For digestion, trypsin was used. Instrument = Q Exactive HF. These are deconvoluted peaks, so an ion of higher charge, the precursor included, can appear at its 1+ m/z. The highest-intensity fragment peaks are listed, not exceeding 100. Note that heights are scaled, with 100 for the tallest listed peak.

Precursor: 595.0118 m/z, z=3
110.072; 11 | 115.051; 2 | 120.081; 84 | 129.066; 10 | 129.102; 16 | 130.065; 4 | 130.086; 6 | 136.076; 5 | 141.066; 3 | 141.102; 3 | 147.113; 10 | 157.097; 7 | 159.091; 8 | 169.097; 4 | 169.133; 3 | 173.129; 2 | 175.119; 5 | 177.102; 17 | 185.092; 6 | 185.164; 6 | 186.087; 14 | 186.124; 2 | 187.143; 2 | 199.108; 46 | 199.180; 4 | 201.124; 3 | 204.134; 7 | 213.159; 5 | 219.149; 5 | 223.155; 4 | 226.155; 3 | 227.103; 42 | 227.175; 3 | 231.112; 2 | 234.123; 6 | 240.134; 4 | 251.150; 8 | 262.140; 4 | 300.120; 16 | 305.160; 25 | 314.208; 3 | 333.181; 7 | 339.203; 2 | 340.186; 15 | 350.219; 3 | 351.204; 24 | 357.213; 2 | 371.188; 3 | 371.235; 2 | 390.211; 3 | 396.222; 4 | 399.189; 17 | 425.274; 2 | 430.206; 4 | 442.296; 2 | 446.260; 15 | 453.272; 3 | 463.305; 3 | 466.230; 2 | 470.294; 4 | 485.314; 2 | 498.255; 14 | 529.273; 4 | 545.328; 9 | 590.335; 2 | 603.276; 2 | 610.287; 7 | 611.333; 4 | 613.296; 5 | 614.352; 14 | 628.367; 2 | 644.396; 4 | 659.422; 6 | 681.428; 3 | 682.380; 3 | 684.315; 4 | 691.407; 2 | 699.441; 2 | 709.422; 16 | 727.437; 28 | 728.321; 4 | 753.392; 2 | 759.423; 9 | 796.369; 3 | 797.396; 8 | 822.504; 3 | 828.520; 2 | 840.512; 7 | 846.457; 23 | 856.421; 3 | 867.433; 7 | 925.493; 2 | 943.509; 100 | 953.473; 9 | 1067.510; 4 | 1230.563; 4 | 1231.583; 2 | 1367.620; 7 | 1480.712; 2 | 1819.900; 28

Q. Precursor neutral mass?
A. 1782.014 Da; that is (m/z − 1.00728) times 3.

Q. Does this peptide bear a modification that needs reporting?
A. None.

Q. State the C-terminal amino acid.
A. Lysine, i.e. K.

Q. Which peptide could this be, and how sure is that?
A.
1) EKGVSLLLPSDVVIADK (95%)

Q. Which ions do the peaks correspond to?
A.
- 129.102: y1-H2O
- 130.086: y1-NH3
- 147.113: y1
- 199.108: b4-NH3 2+
- 240.134: b2-H2O
- 262.140: y2
- 300.120: PSD internal
- 314.208: SLL internal
- 333.181: y3
- 357.213: GVSL internal
- 396.222: b4-H2O
- 399.189: PSDV internal
- 446.260: y4
- 498.255: PSDVV internal
- 545.328: y5
- 611.333: b12-NH3 2+
- 614.352: b6
- 644.396: y6
- 699.441: a7
- 709.422: b7-H2O
- 727.437: b7
- 759.423: y7
- 822.504: b8-H2O
- 840.512: b8
- 846.457: y8
- 925.493: y9-H2O
- 943.509: y9

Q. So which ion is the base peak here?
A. m/z 943.509 is y9: the last 9 residues (PSDVVIADK), charge 1+.

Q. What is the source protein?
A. Phosphoglycerate kinase (LOC100831948, I1HI25), residues 333 to 349.

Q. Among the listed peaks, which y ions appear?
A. y1, y2, y3, y4, y5, y6, y7, y8 and y9.

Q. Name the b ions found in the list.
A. b6, b7 and b8.